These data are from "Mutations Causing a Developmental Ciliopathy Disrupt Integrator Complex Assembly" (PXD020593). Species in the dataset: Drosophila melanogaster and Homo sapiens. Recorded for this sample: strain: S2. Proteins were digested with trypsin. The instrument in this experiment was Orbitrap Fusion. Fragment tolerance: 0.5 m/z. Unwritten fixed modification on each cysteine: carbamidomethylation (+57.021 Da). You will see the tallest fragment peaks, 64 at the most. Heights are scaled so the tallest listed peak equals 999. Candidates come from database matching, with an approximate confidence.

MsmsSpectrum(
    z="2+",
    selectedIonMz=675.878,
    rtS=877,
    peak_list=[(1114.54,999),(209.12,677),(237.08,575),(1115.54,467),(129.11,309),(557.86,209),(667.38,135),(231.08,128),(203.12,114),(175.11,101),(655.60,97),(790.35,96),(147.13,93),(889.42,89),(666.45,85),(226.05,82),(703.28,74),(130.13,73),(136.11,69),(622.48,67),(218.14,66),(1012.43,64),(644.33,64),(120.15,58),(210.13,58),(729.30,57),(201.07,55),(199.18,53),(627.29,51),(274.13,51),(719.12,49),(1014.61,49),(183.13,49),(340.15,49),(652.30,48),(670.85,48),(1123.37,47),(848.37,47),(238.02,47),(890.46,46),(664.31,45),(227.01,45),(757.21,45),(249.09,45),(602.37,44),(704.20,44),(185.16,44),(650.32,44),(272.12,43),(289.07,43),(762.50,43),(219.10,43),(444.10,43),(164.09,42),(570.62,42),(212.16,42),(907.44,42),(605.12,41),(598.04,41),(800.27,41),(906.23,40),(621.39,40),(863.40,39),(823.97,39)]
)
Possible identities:
  HVPQVSTQSVIR (0.99)
Modifications: none | Formula: C58H99N19O18 | Cleavages seen: 6 of 11 | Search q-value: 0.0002 | Observed mass: 1349.741 Da | Residues the ladder does not order: H1-V2, P3-Q4, Q8-I11
Peak annotations: [(175.11, "y1"), (209.12, "a2"), (237.08, "b2"), (444.10, "b4-18"), (557.86, "y10^2"), (602.37, "y5"), (666.45, "prec-18^2"), (703.28, "y6"), (790.35, "y7"), (889.42, "y8"), (890.46, "y8 isotope"), (1114.54, "y10"), (1115.54, "y10 isotope")]